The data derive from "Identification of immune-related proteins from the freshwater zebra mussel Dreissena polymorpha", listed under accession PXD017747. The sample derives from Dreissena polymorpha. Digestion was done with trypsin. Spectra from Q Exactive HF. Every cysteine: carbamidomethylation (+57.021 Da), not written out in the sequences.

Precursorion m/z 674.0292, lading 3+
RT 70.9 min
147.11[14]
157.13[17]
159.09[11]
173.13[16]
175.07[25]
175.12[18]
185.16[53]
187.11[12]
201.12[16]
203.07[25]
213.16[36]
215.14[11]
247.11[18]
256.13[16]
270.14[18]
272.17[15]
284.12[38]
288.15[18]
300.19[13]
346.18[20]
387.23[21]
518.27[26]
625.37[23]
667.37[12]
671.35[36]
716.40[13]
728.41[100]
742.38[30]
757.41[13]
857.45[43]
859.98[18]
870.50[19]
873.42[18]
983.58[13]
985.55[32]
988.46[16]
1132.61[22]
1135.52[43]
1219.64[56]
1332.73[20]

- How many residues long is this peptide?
  The peptide is 19 residues long.

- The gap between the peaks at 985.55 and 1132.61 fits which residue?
  It works out to 147.06, which fits phenylalanine (F) (residue mass 147.07).

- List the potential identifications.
  DSVSSIVISFKEPIGTQGR
Confidence: very strong, 99%
Could also be: none found

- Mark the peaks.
  173.13 (int(SI-CO)), 175.07 (a_2), 175.12 (y_1), 185.16 (int(IV-CO)), 187.11 (int(SV)), 201.12 (int(SI)), 203.07 (b_2), 213.16 (int(IV)), 270.14 (int(SSI-H2O)), 284.12 (b_3-H2O), 288.15 (int(SSI)), 300.19 (int(SIV)), 387.23 (int(VSSI)), 518.27 (y_5), 716.40 (y_13++), 728.41 (y_7), 857.45 (y_8), 859.98 (y_16++), 985.55 (y_9), 1132.61 (y_10), 1219.64 (y_11), 1332.73 (y_12)

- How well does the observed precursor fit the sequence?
  Calculated m/z: 674.0285; error: +1.0 ppm.

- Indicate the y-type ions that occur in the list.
  y1, y5, y7, y8, y9, y10, y11, y12, y13 and y16.

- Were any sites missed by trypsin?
  1, on the C-terminal side of K11.

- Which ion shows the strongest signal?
  m/z: 728.41 | Ion: y_7 | Description: the last 7 residues (PIGTQGR), charge 1+